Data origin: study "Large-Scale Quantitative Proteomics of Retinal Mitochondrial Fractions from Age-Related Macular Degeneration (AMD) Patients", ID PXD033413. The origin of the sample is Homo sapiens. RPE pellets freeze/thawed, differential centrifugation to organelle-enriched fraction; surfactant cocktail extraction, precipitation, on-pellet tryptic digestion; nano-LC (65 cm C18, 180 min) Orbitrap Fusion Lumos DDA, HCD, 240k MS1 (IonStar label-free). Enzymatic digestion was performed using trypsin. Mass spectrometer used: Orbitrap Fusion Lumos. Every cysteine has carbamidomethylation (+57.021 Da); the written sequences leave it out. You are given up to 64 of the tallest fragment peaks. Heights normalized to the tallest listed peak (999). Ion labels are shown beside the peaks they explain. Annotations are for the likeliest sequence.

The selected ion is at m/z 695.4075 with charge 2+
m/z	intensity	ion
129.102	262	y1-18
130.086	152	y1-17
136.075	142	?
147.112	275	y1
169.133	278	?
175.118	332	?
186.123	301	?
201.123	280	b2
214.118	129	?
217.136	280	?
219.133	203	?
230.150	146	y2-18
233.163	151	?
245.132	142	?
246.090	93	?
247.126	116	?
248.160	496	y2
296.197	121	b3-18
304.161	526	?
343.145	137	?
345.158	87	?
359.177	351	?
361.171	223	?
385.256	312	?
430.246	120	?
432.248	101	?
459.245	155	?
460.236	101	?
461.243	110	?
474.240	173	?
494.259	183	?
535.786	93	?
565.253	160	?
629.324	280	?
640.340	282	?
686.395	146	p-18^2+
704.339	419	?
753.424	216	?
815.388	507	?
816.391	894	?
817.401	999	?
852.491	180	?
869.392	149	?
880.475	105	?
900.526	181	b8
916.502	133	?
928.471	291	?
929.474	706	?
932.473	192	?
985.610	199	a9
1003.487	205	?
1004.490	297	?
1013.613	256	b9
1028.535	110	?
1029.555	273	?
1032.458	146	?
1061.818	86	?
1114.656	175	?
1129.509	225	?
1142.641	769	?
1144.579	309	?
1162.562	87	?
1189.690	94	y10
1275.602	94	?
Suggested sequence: ISIVRPFSIETK - 90%
Formula: C64H108N16O18
Theoretical neutral mass: 1388.8028 Da
Precursor mass error: -1.7 ppm
Intensity explained: 17%
Cleavages seen: 5 of 11
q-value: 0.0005
Neutral mass: 1388.800 Da
Stretches of unproven order: I1-S2, I3-S8